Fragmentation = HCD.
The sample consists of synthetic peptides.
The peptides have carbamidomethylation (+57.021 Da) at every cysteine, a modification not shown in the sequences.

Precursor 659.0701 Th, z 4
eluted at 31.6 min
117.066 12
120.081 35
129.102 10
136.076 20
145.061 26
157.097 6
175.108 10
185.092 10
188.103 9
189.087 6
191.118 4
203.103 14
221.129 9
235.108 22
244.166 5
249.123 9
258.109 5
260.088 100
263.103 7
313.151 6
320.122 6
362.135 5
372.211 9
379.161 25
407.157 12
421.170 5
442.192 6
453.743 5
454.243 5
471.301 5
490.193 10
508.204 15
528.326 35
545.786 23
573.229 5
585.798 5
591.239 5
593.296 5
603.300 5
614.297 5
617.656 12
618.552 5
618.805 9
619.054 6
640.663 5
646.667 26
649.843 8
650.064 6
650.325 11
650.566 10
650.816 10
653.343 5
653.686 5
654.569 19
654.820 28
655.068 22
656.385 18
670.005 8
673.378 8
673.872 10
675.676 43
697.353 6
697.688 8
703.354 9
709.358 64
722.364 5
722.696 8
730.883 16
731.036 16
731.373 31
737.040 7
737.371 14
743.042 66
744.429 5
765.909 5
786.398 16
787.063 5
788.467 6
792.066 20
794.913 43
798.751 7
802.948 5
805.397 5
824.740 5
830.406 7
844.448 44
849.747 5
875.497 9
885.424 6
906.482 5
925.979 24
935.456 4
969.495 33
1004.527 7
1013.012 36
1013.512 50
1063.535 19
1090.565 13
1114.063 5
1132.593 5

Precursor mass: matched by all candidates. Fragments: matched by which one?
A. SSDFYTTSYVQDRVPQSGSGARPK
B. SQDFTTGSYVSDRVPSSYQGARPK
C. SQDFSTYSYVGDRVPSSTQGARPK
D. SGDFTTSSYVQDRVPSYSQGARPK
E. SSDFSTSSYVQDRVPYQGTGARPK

SGDFTTSSYVQDRVPSYSQGARPK, option D. b and y ions matched: 3 for A, 10 for B, 5 for C, 28 for D and 3 for E.

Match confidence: confident, 99%
Annotated peaks:
117.066  a2
120.081  imm F
129.102  y1-H2O
136.076  imm Y
145.061  b2
157.097  int(PS-CO)
175.108  int(TT-CO)
185.092  int(PS)
189.087  int(TS)
203.103  int(TT)
221.129  int(FT-CO)
235.108  int(DF-CO)
244.166  y2
249.123  int(FT)
260.088  b3
263.103  int(DF)
320.122  int(GDF)
372.211  y7++
379.161  a4
407.157  b4
421.170  int(GDFT)
453.743  y8++
454.243  y8++ isotope
471.301  y4
490.193  b5-H2O
508.204  b5
528.326  y5
545.786  y10++
591.239  b6-H2O
617.656  y16+++
646.667  y17+++
654.569  precursor-H2O++++
654.820  precursor-NH3++++
655.068  precursor-NH3++++ isotope
656.385  y6
675.676  y18+++
709.358  y19+++
722.364  y13-NH3++
730.883  y13++
743.042  y20+++
786.398  y14-NH3++
792.066  y21+++
794.913  y14++
830.406  y22+++
844.448  y15++
906.482  y8
925.979  y16++
969.495  y17++
1013.012  y18++
1013.512  y18++ isotope
1063.535  y19++
1090.565  y10
1114.063  y20++